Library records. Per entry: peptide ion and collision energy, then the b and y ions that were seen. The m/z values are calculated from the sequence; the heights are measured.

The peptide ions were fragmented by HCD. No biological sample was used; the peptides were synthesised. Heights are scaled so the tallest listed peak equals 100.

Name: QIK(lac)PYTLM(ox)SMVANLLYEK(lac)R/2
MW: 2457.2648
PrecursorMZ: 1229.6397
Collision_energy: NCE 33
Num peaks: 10
175.119 100 y1
242.150 42 b2
375.235 33 y2
442.266 38 b3
504.278 41 y3
667.341 31 y4
780.425 32 y5
1007.552 35 y7
1078.589 52 y8
1955.002 72 b16

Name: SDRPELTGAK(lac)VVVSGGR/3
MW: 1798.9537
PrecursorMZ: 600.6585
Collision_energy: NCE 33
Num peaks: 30
175.119 9 y1
203.066 1 b2
232.140 2 y2
238.135 1 y5++
287.669 1 y6++
289.162 14 y3
359.167 12 b3
376.194 45 y4
400.201 1 b7++
428.712 1 b8++
437.261 2 y8++
456.220 1 b4
464.230 1 b9++
475.262 71 y5
564.288 19 b10++
574.331 100 y6
585.263 7 b5
613.822 5 b11++
663.357 1 b12++
673.399 67 y7
698.347 7 b6
799.394 5 b7
856.416 12 b8
873.515 14 y8
927.453 32 b9
1001.574 4 y10
1102.621 4 y11
1127.569 39 b10
1226.638 16 b11
1325.706 3 b12

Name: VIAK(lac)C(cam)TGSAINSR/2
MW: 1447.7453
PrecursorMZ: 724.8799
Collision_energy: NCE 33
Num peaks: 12
175.119 8 y1
213.160 56 b2
262.151 9 y2
284.197 14 b3
376.194 24 y3
484.313 10 b4
489.278 13 y4
560.315 14 y5
647.347 16 y6
704.369 63 y7
802.413 1 b7
805.416 100 y8

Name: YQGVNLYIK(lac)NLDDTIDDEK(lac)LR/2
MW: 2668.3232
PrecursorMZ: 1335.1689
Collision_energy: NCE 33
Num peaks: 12
175.119 100 y1
288.203 29 y2
292.129 50 b2
349.151 83 b3
617.362 64 y4
732.389 60 y5
1061.547 98 y8
1176.574 33 y9
1291.601 48 y10
1518.728 71 y12
1718.844 65 y13
1831.928 69 y14

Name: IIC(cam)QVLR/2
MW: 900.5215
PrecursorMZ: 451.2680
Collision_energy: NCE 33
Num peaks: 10
175.119 14 y1
227.175 5 b2
288.203 5 y2
338.184 4 y5++
387.206 1 b3
387.271 8 y3
394.726 1 y6++
515.330 16 y4
675.361 100 y5
788.445 24 y6

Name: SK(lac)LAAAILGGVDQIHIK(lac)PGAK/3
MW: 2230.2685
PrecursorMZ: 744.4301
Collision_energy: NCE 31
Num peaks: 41
147.113 4 y1
201.123 3 b3++
218.150 3 y2
272.160 2 b5++
275.171 4 y3
288.155 100 b2
372.224 65 y4
401.239 48 b3
411.745 2 y7++
449.274 1 b9++
468.287 1 y8++
472.277 13 b4
527.319 1 b11++
532.317 2 y9++
543.314 7 b5
572.340 20 y5
589.830 7 y10++
614.351 8 b6
639.364 5 y11++
667.875 10 y12++
685.424 9 y6
696.386 32 y13++
727.435 4 b7
752.928 28 y14++
809.470 9 y15++
822.483 20 y7
840.519 1 b8
844.988 10 y16++
880.507 12 y17++
916.025 8 y18++
935.567 5 y8
954.562 1 b10
972.568 5 y19++
1063.626 6 y9
1178.653 11 y10
1277.721 2 y11
1334.743 6 y12
1391.764 19 y13
1504.848 9 y14
1617.932 1 y15
1688.969 1 y16

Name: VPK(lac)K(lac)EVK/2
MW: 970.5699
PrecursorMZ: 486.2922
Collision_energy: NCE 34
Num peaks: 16
147.113 17 y1
197.128 3 b2
246.181 13 y2
299.184 1 b4++
363.705 1 b5++
375.224 2 y3
388.232 1 y5++
397.245 3 b3
413.239 1 b6++
436.758 100 y6++
575.340 14 y4
597.361 2 b4
726.403 12 b5
775.456 20 y5
825.472 1 b6
872.509 36 y6

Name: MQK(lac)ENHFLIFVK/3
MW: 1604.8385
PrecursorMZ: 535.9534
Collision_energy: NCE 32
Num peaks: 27
147.113 100 y1
197.128 4 y3++
246.181 32 y2
260.106 30 b2
310.213 4 y5++
393.250 24 y3
420.687 2 b6++
452.276 10 y7++
460.222 2 b3
494.221 10 b7++
506.334 17 y4
509.298 6 y8++
550.763 5 b8++
573.819 5 y9++
589.265 5 b4
619.418 14 y5
673.877 35 y10++
703.308 2 b5
737.906 11 y11++
766.486 17 y6
840.367 1 b6
903.545 2 y7
1017.588 1 y8
1100.519 5 b8
1146.631 1 y9
1213.603 4 b9
1346.747 1 y10

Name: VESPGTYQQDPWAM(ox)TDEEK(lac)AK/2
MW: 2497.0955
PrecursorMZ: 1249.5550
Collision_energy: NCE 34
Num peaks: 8
218.150 34 y2
229.118 42 b2
418.266 62 y3
547.309 31 y4
676.351 46 y5
892.426 45 y7
1110.498 51 y9
1393.630 100 y11

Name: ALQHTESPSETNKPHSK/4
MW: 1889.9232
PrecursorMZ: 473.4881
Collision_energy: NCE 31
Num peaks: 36
147.113 51 y1
185.128 54 b2
234.145 40 y2
234.632 4 y4++
271.152 4 y7+++
276.150 6 b5++
298.679 5 y5++
313.187 8 b3
340.672 14 b6++
355.701 9 y6++
371.204 10 y3
375.528 12 y10+++
384.188 22 b7++
406.225 30 y7++
450.246 31 b4
468.257 100 y4
470.746 16 y8++
514.262 44 y9++
526.922 22 y14+++
553.269 2 b15+++
562.788 81 y10++
569.608 2 y15+++
582.280 2 b16+++
606.304 29 y11++
607.303 30 y16+++
670.826 10 y12++
680.336 5 b6
710.394 16 y6
721.350 54 y13++
767.368 27 b7
789.879 20 y14++
811.442 23 y7
940.485 13 y8
951.453 4 b9
1027.517 8 y9
1211.601 5 y11